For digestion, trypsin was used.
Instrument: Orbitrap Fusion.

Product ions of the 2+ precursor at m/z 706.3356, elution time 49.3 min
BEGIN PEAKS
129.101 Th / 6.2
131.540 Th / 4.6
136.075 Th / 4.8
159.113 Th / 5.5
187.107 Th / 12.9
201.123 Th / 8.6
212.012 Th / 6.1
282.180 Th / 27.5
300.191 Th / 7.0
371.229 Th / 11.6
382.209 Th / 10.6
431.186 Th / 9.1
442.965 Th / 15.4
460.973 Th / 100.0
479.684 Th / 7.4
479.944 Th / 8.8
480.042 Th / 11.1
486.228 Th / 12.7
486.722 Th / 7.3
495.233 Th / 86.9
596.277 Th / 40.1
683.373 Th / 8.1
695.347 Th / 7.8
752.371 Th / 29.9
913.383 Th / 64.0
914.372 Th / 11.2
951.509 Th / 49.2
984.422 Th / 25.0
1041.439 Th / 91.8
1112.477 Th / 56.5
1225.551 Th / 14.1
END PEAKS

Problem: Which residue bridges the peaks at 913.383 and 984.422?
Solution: Subtraction gives 71.039, which matches the residue mass of alanine (A) (71.037).

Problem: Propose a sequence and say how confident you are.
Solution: VSLAGAC(+58.01)GVGGYGSR
Confidence in the match: high

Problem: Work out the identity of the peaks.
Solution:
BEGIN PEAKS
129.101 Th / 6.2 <unknown>
131.540 Th / 4.6 <unknown>
136.075 Th / 4.8 <immonium Y>
159.113 Th / 5.5 <a2>
187.107 Th / 12.9 <b2>
201.123 Th / 8.6 <internal SL>
212.012 Th / 6.1 <unknown>
282.180 Th / 27.5 <b3-H2O>
300.191 Th / 7.0 <b3>
371.229 Th / 11.6 <b4>
382.209 Th / 10.6 <unknown>
431.186 Th / 9.1 <unknown>
442.965 Th / 15.4 <unknown>
460.973 Th / 100.0 <unknown>
479.684 Th / 7.4 <unknown>
479.944 Th / 8.8 <unknown>
480.042 Th / 11.1 <unknown>
486.228 Th / 12.7 <unknown>
486.722 Th / 7.3 <unknown>
495.233 Th / 86.9 <unknown>
596.277 Th / 40.1 <y6>
683.373 Th / 8.1 <unknown>
695.347 Th / 7.8 <y7>
752.371 Th / 29.9 <y8>
913.383 Th / 64.0 <y9>
914.372 Th / 11.2 <unknown>
951.509 Th / 49.2 <unknown>
984.422 Th / 25.0 <y10>
1041.439 Th / 91.8 <y11>
1112.477 Th / 56.5 <y12>
1225.551 Th / 14.1 <y13>
END PEAKS

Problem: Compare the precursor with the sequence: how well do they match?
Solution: We calculate m/z 706.3354, so the error is +0.3 ppm.

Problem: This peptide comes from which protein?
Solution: Keratin, type II cytoskeletal 5 (KRT5, P13647), residues 49 to 63.

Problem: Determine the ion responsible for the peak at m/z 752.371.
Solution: The signal at m/z 752.371 corresponds to y8, namely the last 8 residues (GVGGYGSR), charge 1+.